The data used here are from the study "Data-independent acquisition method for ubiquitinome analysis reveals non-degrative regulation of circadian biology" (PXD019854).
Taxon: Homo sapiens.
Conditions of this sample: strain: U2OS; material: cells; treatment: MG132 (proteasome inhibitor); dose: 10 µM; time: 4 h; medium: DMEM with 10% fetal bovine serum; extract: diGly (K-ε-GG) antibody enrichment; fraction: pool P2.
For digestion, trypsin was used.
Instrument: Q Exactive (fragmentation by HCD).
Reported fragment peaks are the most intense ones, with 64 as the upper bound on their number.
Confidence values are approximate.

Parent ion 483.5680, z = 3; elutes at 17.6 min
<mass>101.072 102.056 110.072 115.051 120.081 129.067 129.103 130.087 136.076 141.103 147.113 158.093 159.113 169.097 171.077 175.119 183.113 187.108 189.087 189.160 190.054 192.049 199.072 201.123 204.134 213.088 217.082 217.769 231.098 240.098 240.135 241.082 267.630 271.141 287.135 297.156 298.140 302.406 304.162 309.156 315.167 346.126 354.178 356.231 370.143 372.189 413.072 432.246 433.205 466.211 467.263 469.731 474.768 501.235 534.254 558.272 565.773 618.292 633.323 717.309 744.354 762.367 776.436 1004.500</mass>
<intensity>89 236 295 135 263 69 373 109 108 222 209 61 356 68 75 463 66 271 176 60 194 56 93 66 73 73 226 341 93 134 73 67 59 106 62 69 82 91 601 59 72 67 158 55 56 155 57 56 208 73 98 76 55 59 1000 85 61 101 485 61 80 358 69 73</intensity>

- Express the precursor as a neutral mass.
  1447.682 Da; that is (m/z − 1.00728) times 3.

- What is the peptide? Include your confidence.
  VSEEK[GG]EVTEER 99%

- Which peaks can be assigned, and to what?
  y1 +R = 175.119, y2 +E = 304.162, y3 +E = 433.205, y4 +T = 534.254, y4^2+ = 267.630, y5 +V = 633.323, y6 +E = 762.367, y7 +K[GG] = 1004.500, b2 +VS = 187.108, y1-NH3 = 158.093, y2-NH3 = 287.135, y6-H2O = 744.354, y8-H2O^2+ = 558.272, b2-H2O = 169.097, b3-H2O = 298.140, a2 = 159.113, internal-VT-H2O = 183.113, internal-SE-CO = 189.087, internal-SE-H2O = 199.072, internal-VT = 201.123, internal-TE-H2O = 213.088, internal-SE = 217.082, internal-TE = 231.098, internal-SEE = 346.126, internal-EK[GG]-H2O = 354.178, internal-EK[GG] = 372.189, internal-EEK[GG] = 501.235, Imm-E = 102.056

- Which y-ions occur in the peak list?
  y1, y2, y3, y4, y5, y6 and y7.